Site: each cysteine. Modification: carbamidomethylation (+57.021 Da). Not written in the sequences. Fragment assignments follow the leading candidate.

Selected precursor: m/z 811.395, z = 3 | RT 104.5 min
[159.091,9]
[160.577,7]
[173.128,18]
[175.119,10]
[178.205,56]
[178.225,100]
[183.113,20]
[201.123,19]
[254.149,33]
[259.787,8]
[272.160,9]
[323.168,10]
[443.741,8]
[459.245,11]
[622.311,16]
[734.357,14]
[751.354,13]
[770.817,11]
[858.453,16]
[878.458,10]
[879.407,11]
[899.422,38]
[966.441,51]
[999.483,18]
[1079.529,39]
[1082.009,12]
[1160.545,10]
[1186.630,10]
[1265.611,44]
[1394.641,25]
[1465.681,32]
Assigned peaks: y1+ (175.119); y3+ (459.245); y4+ (622.311); y5+ (751.354); y6+ (879.407); y7+ (966.441); y8+ (1079.529); y9+ (1265.611); y10+ (1394.641); y11+ (1465.681); y15++ (899.422); y17++ (999.483); b2+ (201.123); b3+ (272.160); b2-H2O+ (183.113); b3-H2O+ (254.149); a2+ (173.128); imm(W) (159.091)
Match: LSAYSLGGFAAEWLSQEYFHR
Chance of being right: 0.99
Not ruled out: -
PTMs: none
Formula: C114H158N28O32
Calculated mass: 2431.1597 Da
Explained intensity: 60%
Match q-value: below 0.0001
Protein match: E3 ubiquitin-protein ligase RNF213 (RNF213, Q63HN8)
Residues: 3270-3290
Observed mass: 2431.163 Da

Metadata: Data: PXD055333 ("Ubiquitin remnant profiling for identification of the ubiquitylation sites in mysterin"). The sample under study is from Homo sapiens. The sample: strain: HEK293T; material: cells; genotype: mysterin RING finger and RZ finger mutant (H4014N/H4509A) overexpression; extract: K-ε-GG ubiquitin remnant peptide enrichment. For digestion, trypsin was used. The instrument was Orbitrap Fusion Lumos, and the fragmentation method was HCD.